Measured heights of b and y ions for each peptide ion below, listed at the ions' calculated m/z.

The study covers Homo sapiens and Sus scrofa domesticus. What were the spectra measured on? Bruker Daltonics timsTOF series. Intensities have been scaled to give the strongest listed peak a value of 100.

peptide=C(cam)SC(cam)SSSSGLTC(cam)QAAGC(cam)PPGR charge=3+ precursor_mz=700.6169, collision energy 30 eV
582.165 | 100 b5
426.246 | 97 y4
537.234 | 84 y10++
457.219 | 78 y9++
643.298 | 73 y6
714.335 | 67 y7
587.758 | 60 y11++
785.372 | 53 y8
913.431 | 53 y9
716.327 | 48 y14++
644.300 | 41 y12++
813.250 | 36 b8
586.277 | 24 y5
1187.413 | 22 b11
1073.462 | 21 y10

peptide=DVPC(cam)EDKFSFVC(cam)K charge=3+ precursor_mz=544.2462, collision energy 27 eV
708.818 | 100 y11++
640.312 | 80 y5
307.143 | 67 y2
553.280 | 67 y4
580.276 | 59 y9++
915.476 | 59 y7
1030.503 | 49 y8
1159.545 | 44 y9
787.381 | 36 y6
660.292 | 19 y10++

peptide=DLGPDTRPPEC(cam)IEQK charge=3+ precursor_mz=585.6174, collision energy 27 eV
578.793 | 100 y9++
286.140 | 91 b3
820.409 | 81 y14++
686.830 | 80 y11++
629.316 | 79 y10++
735.356 | 72 y12++
755.368 | 60 b7
677.329 | 37 y5
763.867 | 20 y13++

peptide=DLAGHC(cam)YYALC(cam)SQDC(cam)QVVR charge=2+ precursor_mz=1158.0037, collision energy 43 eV
661.345 | 100 y5
494.236 | 97 b5
654.266 | 91 b6
1051.430 | 70 b9
1498.678 | 60 y12
1151.493 | 46 y9

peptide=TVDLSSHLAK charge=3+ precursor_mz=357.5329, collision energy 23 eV
642.357 | 100 y6
201.123 | 43 b2
870.468 | 33 y8
331.234 | 24 y3
468.293 | 24 y4
427.224 | 20 b8++
755.441 | 18 y7
316.150 | 14 b3
555.325 | 9 y5